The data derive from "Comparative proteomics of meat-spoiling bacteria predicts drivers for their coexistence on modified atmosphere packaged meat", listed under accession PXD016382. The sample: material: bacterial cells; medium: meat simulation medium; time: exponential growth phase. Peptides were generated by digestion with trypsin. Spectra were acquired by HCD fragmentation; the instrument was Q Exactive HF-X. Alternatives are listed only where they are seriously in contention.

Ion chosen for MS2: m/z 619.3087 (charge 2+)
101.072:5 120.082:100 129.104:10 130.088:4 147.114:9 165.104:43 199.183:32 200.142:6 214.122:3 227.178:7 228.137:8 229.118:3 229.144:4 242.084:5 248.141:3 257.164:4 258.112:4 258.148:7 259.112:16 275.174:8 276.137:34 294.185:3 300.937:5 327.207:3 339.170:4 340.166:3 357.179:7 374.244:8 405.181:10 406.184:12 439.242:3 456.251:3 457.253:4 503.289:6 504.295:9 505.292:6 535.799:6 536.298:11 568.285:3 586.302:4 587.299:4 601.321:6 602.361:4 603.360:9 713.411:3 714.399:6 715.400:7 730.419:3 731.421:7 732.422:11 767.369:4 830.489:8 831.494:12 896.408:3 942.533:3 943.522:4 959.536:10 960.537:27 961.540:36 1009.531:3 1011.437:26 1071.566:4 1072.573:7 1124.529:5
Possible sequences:
1. IIDETNFEEK | 99%
Mods: none | Formula: C54H84N12O21 | Calculated monoisotopic mass: 1236.5874 Da | Mass error: +12.5 ppm | Share of listed intensity explained: 33% | Taxon: Leuconostoc gelidum | Neutral mass: 1236.603 Da | Order not shown by the fragments: T5-E9
Peak assignments:
immonium F	120.082
y1-H2O	129.104
y1-NH3	130.088
y1	147.114
a2	199.183
b2	227.178
y2-H2O	258.148
y6	767.369
y7	896.408
y8	1011.437
y9	1124.529